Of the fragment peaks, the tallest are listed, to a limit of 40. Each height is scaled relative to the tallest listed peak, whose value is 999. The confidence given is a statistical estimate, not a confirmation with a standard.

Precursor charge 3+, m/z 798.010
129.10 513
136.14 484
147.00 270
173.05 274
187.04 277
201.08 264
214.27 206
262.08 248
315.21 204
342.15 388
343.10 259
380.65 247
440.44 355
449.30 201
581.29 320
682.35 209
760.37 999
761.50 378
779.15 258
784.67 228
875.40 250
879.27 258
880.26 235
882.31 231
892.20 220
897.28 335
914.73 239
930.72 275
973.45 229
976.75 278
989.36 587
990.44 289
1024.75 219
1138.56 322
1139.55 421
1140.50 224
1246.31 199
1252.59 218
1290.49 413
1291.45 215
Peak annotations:
y1-H2O 129.10
immonium Y 136.14
y1 147.00
y2 262.08
y3-H2O 315.21
b5++ 342.15
y7++ 380.65
b7++ 449.30
b4 581.29
b5 682.35
y7 760.37
y7 13C 761.50
y8 875.40
b7-H2O 879.27
b7 897.28
y9 989.36
y9 13C 990.44
b10 1290.49
b10 13C 1291.45
Top hit: HEWQTNTYDDINDPCNLADK [firm, 99%]
Mods: none
Bonds covered: 9 of 19
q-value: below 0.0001
Organism: Xenopus laevis
Neutral mass: 2391.008 Da

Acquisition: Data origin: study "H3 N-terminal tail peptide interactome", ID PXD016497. Sample source (organism): Xenopus laevis. Experimental condition: material: egg extract; extract: biotinylated H3.3 N-terminal tail peptide pull-down, streptavidin beads. Protein digestion was performed with trypsin. Run on Orbitrap Fusion, fragmented with HCD. Fragment m/z values are accurate only to about 0.5.